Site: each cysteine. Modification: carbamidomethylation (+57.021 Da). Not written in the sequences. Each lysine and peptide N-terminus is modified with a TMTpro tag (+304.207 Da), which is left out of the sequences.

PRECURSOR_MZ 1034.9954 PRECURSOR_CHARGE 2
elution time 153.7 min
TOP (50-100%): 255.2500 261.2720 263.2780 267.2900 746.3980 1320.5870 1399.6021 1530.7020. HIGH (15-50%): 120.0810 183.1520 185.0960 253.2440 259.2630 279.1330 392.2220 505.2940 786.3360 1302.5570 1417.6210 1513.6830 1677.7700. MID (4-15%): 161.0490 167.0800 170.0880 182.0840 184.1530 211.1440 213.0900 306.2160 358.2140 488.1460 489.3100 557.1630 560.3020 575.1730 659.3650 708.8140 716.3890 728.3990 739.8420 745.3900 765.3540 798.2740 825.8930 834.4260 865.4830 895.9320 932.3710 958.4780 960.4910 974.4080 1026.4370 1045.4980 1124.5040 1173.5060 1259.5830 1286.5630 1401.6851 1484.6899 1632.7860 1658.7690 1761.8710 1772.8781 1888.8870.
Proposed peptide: AEPGSPDCDSPLFLPY (0.99)
Chemical formula: C87[13C]7H138N18[15N]2O30S | Error: -1.0 ppm | Explained intensity: 40% | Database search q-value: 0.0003 | Measured neutral mass: 2067.976 Da
Matched peaks:
immonium F	120.0810
internal PL	211.1440
y2+	279.1330
internal PLF	358.2140
internal PDCD	488.1460
b2+	505.2940
internal PDCDS	575.1730
b4+	659.3650
b5+	746.3980
b7+	958.4780
b10-H2O+	1302.5570
b11-H2O+	1399.6021
b11+	1417.6210
b12+	1530.7020
b13+	1677.7700

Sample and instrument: Sample from Cricetulus griseus. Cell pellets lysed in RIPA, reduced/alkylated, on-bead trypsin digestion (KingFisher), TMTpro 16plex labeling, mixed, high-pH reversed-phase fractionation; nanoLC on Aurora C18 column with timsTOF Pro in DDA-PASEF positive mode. Conditions of this sample: run type: fraction series; strain: CHO-K1 GS; material: cells; extract: tryptic peptides, high pH reversed-phase fraction; fraction: fraction 2. Proteolysis was carried out with trypsin. Measurements were performed with timsTOF Pro as the instrument.